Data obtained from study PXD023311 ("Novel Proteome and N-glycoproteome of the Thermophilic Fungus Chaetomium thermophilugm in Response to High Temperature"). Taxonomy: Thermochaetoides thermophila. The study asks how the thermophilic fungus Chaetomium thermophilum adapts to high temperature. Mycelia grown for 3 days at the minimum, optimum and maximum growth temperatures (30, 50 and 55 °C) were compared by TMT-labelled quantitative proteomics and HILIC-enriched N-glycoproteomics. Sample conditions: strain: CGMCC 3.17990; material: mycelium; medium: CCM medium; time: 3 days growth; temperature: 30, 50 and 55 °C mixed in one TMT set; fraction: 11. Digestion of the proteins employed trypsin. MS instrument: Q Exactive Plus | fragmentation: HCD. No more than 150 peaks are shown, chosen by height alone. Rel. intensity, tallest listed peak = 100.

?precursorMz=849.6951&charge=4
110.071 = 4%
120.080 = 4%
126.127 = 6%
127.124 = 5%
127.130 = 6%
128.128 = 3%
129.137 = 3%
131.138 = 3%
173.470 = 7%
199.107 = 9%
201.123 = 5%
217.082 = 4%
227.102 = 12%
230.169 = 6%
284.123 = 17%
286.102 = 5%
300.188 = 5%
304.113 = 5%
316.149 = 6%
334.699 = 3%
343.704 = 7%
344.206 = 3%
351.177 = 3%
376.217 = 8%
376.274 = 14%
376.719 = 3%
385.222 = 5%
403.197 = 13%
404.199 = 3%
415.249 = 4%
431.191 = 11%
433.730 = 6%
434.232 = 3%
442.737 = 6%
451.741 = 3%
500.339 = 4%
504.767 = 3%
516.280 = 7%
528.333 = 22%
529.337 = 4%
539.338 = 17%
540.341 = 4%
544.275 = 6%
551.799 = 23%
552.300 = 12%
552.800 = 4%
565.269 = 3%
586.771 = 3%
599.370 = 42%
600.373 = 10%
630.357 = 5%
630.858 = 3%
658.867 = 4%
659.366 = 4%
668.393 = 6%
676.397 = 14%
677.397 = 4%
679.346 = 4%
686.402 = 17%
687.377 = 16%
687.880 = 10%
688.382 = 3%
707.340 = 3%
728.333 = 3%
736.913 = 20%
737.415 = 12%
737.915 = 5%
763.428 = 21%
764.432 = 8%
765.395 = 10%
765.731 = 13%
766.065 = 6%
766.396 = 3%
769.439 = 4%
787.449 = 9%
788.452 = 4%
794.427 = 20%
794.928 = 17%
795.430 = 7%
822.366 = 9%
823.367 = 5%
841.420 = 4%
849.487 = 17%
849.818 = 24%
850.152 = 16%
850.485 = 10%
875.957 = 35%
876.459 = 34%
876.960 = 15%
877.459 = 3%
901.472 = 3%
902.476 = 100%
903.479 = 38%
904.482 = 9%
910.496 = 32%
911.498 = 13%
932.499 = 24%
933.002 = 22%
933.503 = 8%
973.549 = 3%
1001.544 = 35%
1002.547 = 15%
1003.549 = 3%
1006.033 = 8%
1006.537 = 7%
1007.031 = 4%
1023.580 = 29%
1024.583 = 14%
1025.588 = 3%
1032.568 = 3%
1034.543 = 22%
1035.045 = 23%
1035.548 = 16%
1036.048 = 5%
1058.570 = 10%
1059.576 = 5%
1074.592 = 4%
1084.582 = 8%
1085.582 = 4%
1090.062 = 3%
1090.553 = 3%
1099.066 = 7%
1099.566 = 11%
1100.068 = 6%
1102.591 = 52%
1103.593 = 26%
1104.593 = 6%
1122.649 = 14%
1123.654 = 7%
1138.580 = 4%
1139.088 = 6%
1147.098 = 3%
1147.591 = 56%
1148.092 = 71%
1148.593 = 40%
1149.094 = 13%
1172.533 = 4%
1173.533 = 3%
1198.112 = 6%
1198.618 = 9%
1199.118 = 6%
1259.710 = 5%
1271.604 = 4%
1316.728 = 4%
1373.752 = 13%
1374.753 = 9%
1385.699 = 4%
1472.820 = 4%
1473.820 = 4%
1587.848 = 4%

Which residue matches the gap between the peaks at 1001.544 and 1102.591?
A gap of 101.047 fits threonine (T), residue mass 101.048.

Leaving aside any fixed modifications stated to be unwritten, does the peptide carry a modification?
Yes (a TMT 6/10/11-plex tag on the N-terminus and a TMT 6/10/11-plex tag on K28).

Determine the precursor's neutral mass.
Evaluating 4 × (m/z − 1.00728) gives 3394.751 Da.

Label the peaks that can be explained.
y1 +K(+229.16) = 376.274; y2 +Y = 539.338; y3 +H = 676.397; y4 +S = 763.428; y5 +F = 910.496; y6 +I = 1023.580; y7 +V = 1122.649; y8 +H = 1259.710; y8++ = 630.357; y9 +G = 1316.728; y9++ = 658.867; y10 +G = 1373.752; y10++ = 687.377; y11 +V = 1472.820; y11++ = 736.913; y12 +D = 1587.848; y12++ = 794.427; y13++ +Y = 875.957; y14++ +L = 932.499; y15++ +F = 1006.033; y16++ +G = 1034.543; y17++ +E = 1099.066; y18++ +P = 1147.591; y18+++ = 765.395; y19++ +T = 1198.112; b3 +(+229.16)-AGG = 415.249; b4 +L = 528.333; b5 +A = 599.370; b6 +S = 686.402; b7 +T = 787.449; b8 +D = 902.476; b9 +V = 1001.544; b10 +T = 1102.591; b13 +PEG = 1385.699; y17-H2O++ = 1090.062; y18-H2O++ = 1138.580; y18-NH3++ = 1139.088; b6-H2O = 668.393; b7-H2O = 769.439; b10-H2O = 1084.582; a4 = 500.339; a9 = 973.549; a10 = 1074.592; int. TP = 199.107; int. VT = 201.123; int. TD = 217.082; int. PE = 227.102; int. PEG = 284.123; int. STD-H2O = 286.102; int. STD = 304.113; int. TDV = 316.149; int. VGGH = 351.177; int. PEGF = 431.191; int. PEGFL = 544.275; int. PEGFLY = 707.340; immonium H = 110.071; immonium F = 120.080; whole tag = 230.169; tag reporter = 126.127; tag reporter = 127.124; tag reporter = 127.130; tag reporter = 128.128; tag reporter = 129.137; tag reporter = 131.138; b4 M+1 = 529.337; y2 M+1 = 540.341; b5 M+1 = 600.373; y8++ M+1 = 630.858; y9++ M+1 = 659.366; y3 M+1 = 677.397; y10++ M+1 = 687.880; y10++ M+2 = 688.382; y11++ M+1 = 737.415; y11++ M+2 = 737.915; y4 M+1 = 764.432; y18+++ M+1 = 765.731; y18+++ M+2 = 766.065; y18+++ M+3 = 766.396; b7 M+1 = 788.452; y12++ M+1 = 794.928; y12++ M+2 = 795.430; y13++ M+1 = 876.459; y13++ M+2 = 876.960; y13++ M+3 = 877.459; b8 M+1 = 903.479; b8 M+2 = 904.482; y5 M+1 = 911.498; y14++ M+1 = 933.002; y14++ M+2 = 933.503; b9 M+1 = 1002.547; b9 M+2 = 1003.549; y15++ M+1 = 1006.537; y15++ M+2 = 1007.031; y6 M+1 = 1024.583; y6 M+2 = 1025.588; y16++ M+1 = 1035.045; y16++ M+2 = 1035.548; y16++ M+3 = 1036.048; b10-H2O M+1 = 1085.582; y17++ M+1 = 1099.566; y17++ M+2 = 1100.068; b10 M+1 = 1103.593; b10 M+2 = 1104.593; y7 M+1 = 1123.654; y18++ M+1 = 1148.092; y18++ M+2 = 1148.593; y18++ M+3 = 1149.094; y19++ M+1 = 1198.618; y19++ M+2 = 1199.118; y10 M+1 = 1374.753; y11 M+1 = 1473.820

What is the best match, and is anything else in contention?
(+229.16)-AGGLASTDVTPEGFLYDVGGHVIFSHYK(+229.16)
Certainty: almost certain
Runners-up: none

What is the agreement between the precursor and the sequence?
Error in ppm: -2.7 (calculated m/z 849.6974).